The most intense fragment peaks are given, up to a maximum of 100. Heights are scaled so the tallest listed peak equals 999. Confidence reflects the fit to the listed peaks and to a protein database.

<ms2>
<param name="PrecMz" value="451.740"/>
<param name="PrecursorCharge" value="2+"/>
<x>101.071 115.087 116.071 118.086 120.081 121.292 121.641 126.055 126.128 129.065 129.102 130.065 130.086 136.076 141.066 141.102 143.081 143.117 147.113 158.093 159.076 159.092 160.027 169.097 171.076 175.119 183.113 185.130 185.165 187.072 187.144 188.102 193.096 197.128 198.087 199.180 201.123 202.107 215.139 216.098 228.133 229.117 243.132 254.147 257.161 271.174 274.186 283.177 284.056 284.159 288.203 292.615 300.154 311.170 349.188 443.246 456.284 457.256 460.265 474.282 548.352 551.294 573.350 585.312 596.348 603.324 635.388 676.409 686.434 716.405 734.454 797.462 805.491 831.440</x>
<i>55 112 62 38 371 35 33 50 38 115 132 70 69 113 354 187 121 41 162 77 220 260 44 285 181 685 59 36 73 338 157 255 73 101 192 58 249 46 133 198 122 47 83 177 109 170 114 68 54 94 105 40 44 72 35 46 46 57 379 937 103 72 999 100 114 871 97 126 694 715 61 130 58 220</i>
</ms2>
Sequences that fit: {"ADLEWIR": "50%", "ADLEWLR": "50%"}
Measured neutral mass: 901.465 Da
Matched peaks for the leading candidate: 158.093 y_1-NH3+ | 159.076 a_2+ | 159.092 imm(W) | 175.119 y_1+ | 187.072 b_2+ | 271.174 y_2-NH3+ | 288.203 y_2+ | 300.154 b_3+ | 457.256 y_3-NH3+ | 474.282 y_3+ | 585.312 y_4-H2O+ | 603.324 y_4+ | 716.405 y_5+ | 831.440 y_6+

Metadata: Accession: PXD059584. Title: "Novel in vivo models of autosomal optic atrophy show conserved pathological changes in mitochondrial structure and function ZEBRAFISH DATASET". Derived from Danio rerio. Recorded for this sample: material: larval heads. The proteins were cleaved with trypsin. Note that the instrument was Q Exactive. These are deconvoluted peaks, so an ion of higher charge, the precursor included, can appear at its 1+ m/z.